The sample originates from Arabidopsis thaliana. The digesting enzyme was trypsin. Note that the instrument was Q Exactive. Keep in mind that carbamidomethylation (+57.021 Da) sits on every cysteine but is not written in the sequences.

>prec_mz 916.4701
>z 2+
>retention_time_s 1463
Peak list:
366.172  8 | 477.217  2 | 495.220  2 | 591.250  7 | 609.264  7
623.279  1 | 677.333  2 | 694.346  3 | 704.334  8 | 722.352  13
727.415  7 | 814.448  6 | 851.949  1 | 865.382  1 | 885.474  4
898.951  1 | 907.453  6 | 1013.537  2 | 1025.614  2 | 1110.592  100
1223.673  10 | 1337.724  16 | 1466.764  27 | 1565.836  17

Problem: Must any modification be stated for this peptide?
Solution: No.

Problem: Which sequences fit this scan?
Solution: EHVENLPQASPEVGGLR
Chance of being right: 0.99

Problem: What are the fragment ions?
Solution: 366.172: b3+, 477.217: b4-H2O+, 495.220: b4+, 591.250: b5-H2O+, 609.264: b5+, 704.334: b6-H2O+, 722.352: b6+, 727.415: y7+, 814.448: y8+, 851.949: y16++, 885.474: y9+, 907.453: precursor-H2O++, 1013.537: y10+, 1110.592: y11+, 1223.673: y12+, 1337.724: y13+, 1466.764: y14+, 1565.836: y15+

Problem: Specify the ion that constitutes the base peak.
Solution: It is y11+ at m/z 1110.592: the last 11 residues (PQASPEVGGLR), charge 1+.

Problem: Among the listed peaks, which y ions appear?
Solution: y7, y8, y9, y10, y11, y12, y13, y14, y15 and y16.

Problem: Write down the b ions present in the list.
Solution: b3, b4, b5 and b6.

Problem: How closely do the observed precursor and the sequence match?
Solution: theoretical_mz=916.4685; error=+1.8 ppm.